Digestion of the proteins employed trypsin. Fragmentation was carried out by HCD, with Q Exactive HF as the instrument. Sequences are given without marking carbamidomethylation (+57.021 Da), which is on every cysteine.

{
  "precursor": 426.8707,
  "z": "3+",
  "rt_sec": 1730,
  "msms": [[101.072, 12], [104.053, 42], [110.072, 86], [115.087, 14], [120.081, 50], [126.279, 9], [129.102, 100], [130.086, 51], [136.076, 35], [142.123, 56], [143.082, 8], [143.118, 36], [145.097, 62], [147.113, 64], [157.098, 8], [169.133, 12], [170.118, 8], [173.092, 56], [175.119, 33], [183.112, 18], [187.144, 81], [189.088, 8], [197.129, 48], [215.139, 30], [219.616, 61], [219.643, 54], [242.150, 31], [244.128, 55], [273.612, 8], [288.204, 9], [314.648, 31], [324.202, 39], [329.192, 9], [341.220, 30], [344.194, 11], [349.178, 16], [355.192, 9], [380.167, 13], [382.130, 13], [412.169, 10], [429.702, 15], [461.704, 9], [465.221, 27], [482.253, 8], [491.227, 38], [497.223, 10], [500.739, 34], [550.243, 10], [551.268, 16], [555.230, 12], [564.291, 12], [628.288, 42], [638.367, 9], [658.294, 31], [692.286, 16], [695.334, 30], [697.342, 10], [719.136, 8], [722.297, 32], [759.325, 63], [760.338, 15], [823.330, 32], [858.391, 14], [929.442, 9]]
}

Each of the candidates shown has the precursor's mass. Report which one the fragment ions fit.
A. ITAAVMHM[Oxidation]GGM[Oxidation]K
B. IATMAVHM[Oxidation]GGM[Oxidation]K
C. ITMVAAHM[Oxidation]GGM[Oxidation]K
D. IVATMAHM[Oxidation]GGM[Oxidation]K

Candidate A: ITAAVMHM[Oxidation]GGM[Oxidation]K. Ion matches (b and y): 8 for A, 4 for B, 4 for C and 3 for D.

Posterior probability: 98%
Marked peaks: 104.053 Imm-M | 110.072 Imm-H | 129.102 y1-H2O | 130.086 y1-NH3 | 147.113 y1 | 187.144 a2 | 197.129 b2-H2O | 215.139 b2 | 242.150 internal AAV | 344.194 y4-CH4SO | 380.167 y7-CH4SO++ | 412.169 y7++ | 429.702 y8-CH4SO++ | 461.704 y8++ | 465.221 y9-CH4SO++ | 491.227 y5-CH4SO | 497.223 y9++ | 555.230 y5 | 628.288 y6-CH4SO | 692.286 y6 | 823.330 y7 | 929.442 y9-CH4SO